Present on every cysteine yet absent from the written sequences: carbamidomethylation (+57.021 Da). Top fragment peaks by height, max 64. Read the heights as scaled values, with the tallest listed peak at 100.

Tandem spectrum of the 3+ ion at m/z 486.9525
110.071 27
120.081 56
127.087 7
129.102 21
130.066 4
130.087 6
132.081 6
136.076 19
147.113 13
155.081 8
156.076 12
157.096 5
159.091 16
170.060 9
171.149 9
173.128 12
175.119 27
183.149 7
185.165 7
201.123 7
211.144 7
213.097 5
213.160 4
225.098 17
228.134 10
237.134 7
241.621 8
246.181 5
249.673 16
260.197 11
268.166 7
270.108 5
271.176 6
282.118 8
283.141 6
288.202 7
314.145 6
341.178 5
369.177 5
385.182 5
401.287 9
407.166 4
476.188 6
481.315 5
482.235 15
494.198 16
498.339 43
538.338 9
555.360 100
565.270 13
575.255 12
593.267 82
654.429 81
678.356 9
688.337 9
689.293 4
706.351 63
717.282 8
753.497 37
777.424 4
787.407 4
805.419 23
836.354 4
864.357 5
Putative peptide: SHGPDVIVVGPLLR [high, 99%]
Elemental formula: C66H111N19O18
Theoretical neutral mass: 1457.8354 Da
Bond coverage: 11 of 13
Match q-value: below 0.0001
Source protein: Zinc finger transcription factor Trps1 (Trps1, Q925H1)
Order not fixed by the main ion series: S1-H2, P4-D5
Assignments:
* 110.071 = Imm-H
* 127.087 = internal-GP-CO
* 129.102 = internal-VG-CO
* 155.081 = internal-GP
* 157.096 = internal-VG
* 175.119 = y1
* 183.149 = internal-PL-CO
* 185.165 = internal-VI-CO
* 211.144 = internal-PL
* 213.160 = internal-VI
* 225.098 = b2
* 249.673 = y4++
* 268.166 = internal-GPL
* 270.108 = internal-GPD
* 271.176 = y2-NH3
* 282.118 = b3
* 288.202 = y2
* 369.177 = internal-GPDV
* 401.287 = y3
* 407.166 = internal-HGPD
* 476.188 = b5-H2O
* 481.315 = y4-NH3
* 494.198 = b5
* 498.339 = y4
* 538.338 = y5-NH3
* 555.360 = y5
* 565.270 = a6
* 575.255 = b6-H2O
* 593.267 = b6
* 654.429 = y6
* 678.356 = a7
* 688.337 = b7-H2O
* 706.351 = b7
* 753.497 = y7
* 777.424 = a8
* 787.407 = b8-H2O
* 805.419 = b8

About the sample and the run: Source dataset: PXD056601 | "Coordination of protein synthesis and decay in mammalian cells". The sample analysed here came from Mus musculus. The digest was prepared with trypsin. For these measurements the instrument was Orbitrap Exploris 480 and fragmentation was done by HCD.